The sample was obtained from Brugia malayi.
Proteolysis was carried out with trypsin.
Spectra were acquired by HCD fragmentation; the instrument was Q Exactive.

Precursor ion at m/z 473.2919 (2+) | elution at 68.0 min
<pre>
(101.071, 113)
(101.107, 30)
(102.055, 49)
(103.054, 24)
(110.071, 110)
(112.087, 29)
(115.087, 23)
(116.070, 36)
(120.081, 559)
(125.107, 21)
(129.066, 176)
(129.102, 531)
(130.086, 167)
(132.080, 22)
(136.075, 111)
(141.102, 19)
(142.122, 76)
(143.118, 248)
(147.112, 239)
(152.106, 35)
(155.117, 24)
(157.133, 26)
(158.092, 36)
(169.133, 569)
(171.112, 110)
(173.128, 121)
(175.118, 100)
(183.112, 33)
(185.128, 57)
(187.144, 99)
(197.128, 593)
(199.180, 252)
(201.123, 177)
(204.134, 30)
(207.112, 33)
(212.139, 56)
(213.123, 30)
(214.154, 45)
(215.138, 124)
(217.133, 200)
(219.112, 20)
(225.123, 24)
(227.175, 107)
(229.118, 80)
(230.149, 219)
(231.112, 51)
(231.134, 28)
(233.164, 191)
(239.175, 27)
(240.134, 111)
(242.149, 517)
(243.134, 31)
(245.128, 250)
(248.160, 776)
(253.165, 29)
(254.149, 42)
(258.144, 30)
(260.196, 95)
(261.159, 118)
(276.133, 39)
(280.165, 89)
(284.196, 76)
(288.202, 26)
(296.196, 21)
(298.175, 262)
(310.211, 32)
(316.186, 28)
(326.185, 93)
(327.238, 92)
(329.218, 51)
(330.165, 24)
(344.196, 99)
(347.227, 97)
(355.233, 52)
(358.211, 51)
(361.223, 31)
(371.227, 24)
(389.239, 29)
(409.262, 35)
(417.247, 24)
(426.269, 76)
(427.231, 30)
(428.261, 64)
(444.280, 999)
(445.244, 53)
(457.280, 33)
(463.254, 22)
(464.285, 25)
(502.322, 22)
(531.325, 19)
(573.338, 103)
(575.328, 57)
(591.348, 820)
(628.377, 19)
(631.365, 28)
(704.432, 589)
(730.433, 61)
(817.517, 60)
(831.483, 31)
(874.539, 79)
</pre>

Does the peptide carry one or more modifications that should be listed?
No modifications to list.

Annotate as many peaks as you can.
147.112: y1 | 248.160: y2 | 347.227: y3 | 444.280: y4 | 591.348: y5 | 704.432: y6 | 817.517: y7 | 409.262: y7++ | 874.539: y8 | 129.066: b2 | 242.149: b3 | 355.233: b4 | 129.102: y1-H2O | 130.086: y1-NH3 | 230.149: y2-H2O | 231.134: y2-NH3 | 329.218: y3-H2O | 426.269: y4-H2O | 573.338: y5-H2O | 101.071: a2 | 214.154: a3 | 327.238: a4 | 464.285: prec-H2O++ | 143.118: int GL-CO | 169.133: int PV-CO | 171.112: int GL | 173.128: int VT-CO | 183.112: int VT-H2O | 197.128: int PV | 199.180: int LL-CO | 201.123: int VT | 217.133: int FP-CO | 227.175: int LL | 233.164: int LF-CO | 245.128: int FP | 261.159: int LF | 280.165: int PVT-H2O | 284.196: int GLL | 298.175: int PVT | 344.196: int FPV | 358.211: int LFP | 445.244: int FPVT | 457.280: int LFPV | 101.107: immonium K | 120.081: immonium F

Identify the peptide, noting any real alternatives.
* AGLLFPVTK (confidence 0.99)

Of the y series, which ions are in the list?
y1, y2, y3, y4, y5, y6, y7 and y8.

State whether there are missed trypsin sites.
Count: 0.

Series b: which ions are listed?
b2, b3 and b4.